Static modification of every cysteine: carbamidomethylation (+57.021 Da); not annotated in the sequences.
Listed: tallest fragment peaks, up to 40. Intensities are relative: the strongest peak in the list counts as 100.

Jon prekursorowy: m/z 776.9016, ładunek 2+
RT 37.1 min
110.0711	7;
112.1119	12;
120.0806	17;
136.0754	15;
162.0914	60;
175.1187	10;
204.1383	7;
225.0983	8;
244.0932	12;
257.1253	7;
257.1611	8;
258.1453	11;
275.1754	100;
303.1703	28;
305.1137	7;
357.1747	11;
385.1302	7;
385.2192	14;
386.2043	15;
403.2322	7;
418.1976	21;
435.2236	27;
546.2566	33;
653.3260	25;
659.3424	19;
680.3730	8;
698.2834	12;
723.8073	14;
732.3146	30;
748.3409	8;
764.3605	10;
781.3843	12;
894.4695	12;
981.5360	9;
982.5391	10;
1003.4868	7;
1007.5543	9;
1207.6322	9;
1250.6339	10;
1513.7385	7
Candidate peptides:
  (+26.02)-LYDQLLQSYQQK [fairly high, 90%]
PTMs: an acetaldehyde adduct on the N-terminus; Theoretical neutral mass: 1551.7933 Da; Error: -3.0 ppm; Share of listed intensity explained: 60%; Bonds covered: 8 of 11; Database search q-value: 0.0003; Order not shown by the fragments: L1-Y2, S8-Y9, Q11-K12
Ion assignments: y2+ (275.1754); y3+ (403.2322); y5+ (653.3260); y6+ (781.3843); y7+ (894.4695); y8+ (1007.5543); y10+ (1250.6339); b2+ (303.1703); b3+ (418.1976); b4+ (546.2566); b5+ (659.3424); y2-H2O+ (257.1611); y2-NH3+ (258.1453); y3-H2O+ (385.2192); y3-NH3+ (386.2043); y6-NH3+ (764.3605); a1+ (112.1119); internal DQ (244.0932); internal QQ (257.1253); internal DQL (357.1747); immonium Y (136.0754)

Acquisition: Enzymatic digestion was performed using trypsin. Instrument: Q Exactive.